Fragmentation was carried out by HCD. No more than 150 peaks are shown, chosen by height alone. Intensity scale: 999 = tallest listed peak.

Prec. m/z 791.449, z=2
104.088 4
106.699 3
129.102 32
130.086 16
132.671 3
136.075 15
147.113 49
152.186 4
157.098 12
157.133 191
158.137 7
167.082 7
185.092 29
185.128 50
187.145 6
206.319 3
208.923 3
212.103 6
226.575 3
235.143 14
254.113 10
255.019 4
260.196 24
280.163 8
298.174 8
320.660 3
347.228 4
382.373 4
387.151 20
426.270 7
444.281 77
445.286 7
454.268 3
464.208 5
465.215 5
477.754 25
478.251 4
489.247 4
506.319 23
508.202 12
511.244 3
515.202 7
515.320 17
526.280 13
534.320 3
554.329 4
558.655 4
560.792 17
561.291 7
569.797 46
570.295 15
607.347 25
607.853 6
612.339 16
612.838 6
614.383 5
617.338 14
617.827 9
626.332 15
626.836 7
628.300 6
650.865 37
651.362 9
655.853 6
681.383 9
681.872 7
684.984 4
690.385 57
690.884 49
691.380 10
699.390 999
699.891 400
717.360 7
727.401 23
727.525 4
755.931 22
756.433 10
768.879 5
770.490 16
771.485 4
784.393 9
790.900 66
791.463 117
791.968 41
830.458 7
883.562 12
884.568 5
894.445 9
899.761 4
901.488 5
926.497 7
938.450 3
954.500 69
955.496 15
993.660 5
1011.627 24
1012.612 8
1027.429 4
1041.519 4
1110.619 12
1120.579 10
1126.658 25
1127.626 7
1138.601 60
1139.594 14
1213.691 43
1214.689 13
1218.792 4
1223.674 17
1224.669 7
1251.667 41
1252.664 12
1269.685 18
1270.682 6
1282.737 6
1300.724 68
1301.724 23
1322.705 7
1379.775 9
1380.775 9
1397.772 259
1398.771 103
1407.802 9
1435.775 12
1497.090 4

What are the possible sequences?
AIPSSDQIRVAPSLK
Estimated probability: 99%

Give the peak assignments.
ion	m/z
y1	147.113
y2	260.196
y3	347.228
y4	444.281
y5	515.320
y6	614.383
y7	770.490
y8	883.562
y9	1011.627
y9^2	506.319
y10	1126.658
y11	1213.691
y11^2	607.347
y12	1300.724
y12^2	650.865
y13	1397.772
y13^2	699.390
y14^2	755.931
b2	185.128
b13	1322.705
b14	1435.775
y1-H2O	129.102
y1-NH3	130.086
y4-H2O	426.270
y13-H2O	1379.775
y13-H2O^2	690.385
a2	157.133
a14	1407.802
int. PS-CO	157.098
int. PS-H2O	167.082
int. PS	185.092
int. IPS-H2O	280.163
int. IPS	298.174
int. PSSD	387.151
a2 M+1	158.137
y4 M+1	445.286
y11^2 M+1	607.853
y12^2 M+1	651.362
y13-H2O^2 M+1	690.884
y13-H2O^2 M+2	691.380
y13^2 M+1	699.891
y14^2 M+1	756.433
y8 M+1	884.568
y11 M+1	1214.689
y12 M+1	1301.724
y13-H2O M+1	1380.775
y13 M+1	1398.771

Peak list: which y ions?
y1, y2, y3, y4, y5, y6, y7, y8, y9, y10, y11, y12, y13 and y14.

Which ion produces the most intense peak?
The ion at m/z 699.390 is y13^2, corresponding to the last 13 residues (PSSDQIRVAPSLK), charge 2+.

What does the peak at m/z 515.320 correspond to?
Ion y5 is the peak at m/z 515.320: the last 5 residues (APSLK), charge 1+.

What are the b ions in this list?
b2, b13 and b14.